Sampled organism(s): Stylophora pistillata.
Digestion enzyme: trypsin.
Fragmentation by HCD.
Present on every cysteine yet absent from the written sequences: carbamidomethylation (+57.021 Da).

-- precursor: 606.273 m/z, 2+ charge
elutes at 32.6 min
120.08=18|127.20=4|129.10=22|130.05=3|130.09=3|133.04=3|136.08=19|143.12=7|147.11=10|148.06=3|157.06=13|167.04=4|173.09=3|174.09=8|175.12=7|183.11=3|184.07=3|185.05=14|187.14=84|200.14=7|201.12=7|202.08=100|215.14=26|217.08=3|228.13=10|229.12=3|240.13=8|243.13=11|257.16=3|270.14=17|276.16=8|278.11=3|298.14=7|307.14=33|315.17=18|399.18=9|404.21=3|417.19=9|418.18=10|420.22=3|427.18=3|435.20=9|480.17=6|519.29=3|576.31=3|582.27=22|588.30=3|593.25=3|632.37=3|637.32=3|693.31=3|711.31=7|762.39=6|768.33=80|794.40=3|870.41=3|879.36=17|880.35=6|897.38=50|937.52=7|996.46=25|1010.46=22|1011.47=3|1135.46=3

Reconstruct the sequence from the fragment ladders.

A neutral mass of 1210.531 Da follows from the precursor at m/z 606.273 with charge 2+.

From the C-terminus, the y series, with water plus one proton (19.018) as its origin:
y1 147.11: +128.09 = K
y2 307.14: +160.03 = C(+57.02)
y3 435.20: +128.06 = Q
y4 582.27: +147.07 = F
y5 711.31: +129.04 = E
y6 768.33: +57.02 = G
y7 897.38: +129.05 = E
y8 1010.46: +113.08 = L/I
Gap between the last y ion and the whole peptide (MH+): 201.08 = tentatively N + S, order unknown

b ions, from the N-terminus, starting at a proton (1.007):
b2 202.08: +201.07 = tentatively N + S, order unknown
b3 315.17: +113.09 = L/I

Together the steps give [gap 201.07]LEGEFQCK, with each open stretch written as its mass. Each L may be isoleucine.

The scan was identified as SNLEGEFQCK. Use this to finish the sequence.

Gap 201.07 -> SN (201.075)
Calculated mass 1210.529 Da; observed 1210.531 Da.

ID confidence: high
Annotated peaks:
y1 147.11
y2 307.14
y3 435.20
y4 582.27
y5 711.31
y6 768.33
y7 897.38
y8 1010.46
b2 202.08
b3 315.17
y1-H2O 129.10
y1-NH3 130.09
y3-H2O 417.19
y3-NH3 418.18
y7-H2O 879.36
y7-NH3 880.35
b2-H2O 184.07
b2-NH3 185.05
b3-NH3 298.14
b4-NH3 427.18
a2 174.09
internal-NL-CO 200.14
internal-LE-CO 215.14
internal-NL 228.13
internal-LE 243.13
F immonium 120.08
C(cam) immonium 133.04